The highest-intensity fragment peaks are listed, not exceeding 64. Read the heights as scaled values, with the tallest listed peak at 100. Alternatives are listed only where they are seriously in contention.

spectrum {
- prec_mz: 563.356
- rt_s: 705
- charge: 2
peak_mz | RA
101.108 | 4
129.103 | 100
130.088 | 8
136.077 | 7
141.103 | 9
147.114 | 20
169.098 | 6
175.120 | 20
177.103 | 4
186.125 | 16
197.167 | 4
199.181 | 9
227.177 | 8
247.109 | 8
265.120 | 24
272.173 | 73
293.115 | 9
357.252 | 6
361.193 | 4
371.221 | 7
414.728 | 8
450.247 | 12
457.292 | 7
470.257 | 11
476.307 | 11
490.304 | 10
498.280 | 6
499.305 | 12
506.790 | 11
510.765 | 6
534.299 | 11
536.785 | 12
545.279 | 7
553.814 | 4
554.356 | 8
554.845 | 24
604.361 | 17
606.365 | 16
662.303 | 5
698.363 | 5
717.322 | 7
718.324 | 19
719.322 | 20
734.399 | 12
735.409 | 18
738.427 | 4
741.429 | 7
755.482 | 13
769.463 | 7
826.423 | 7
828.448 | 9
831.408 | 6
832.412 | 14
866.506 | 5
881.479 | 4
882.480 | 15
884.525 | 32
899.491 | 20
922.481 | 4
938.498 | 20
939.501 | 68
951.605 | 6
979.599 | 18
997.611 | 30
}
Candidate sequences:
1. KLELREPIK (confidence 0.99)
Modified residues: none | Formula: C51H92N14O14 | Matched intensity: 33% | Protein: Large ribosomal subunit protein bL9 (rplI, A0A8S0Y1P9) | Residues: 114-122 | Taxon: Acididesulfobacillus acetoxydans | Neutral mass: 1124.697 Da | Residues the ladder does not order: L4-E6
Peak annotations:
y1-H2O 129.10
y7 884.53
y8 997.61
p-NH3^2 554.85
y1 147.11
b8 979.60
y6 755.48
y8^2 499.31
b8^2 490.30
y1-NH3 130.09
p-H2O^2 554.36
b6 769.46
a8 951.61
y3 357.25
b7 866.51
a1 101.11

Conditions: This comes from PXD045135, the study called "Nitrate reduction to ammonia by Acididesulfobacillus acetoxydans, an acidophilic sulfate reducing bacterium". The sample comes from Acididesulfobacillus acetoxydans. Conditions of this sample: strain: DSM 29876; material: cells; medium: anoxic basal medium with glycerol and yeast extract; time: mid-exponential phase; treatment: nitrate as electron acceptor (20 mM nitrate). Protein digestion was performed with trypsin. Fragmentation: HCD; instrument: Orbitrap Exploris 480.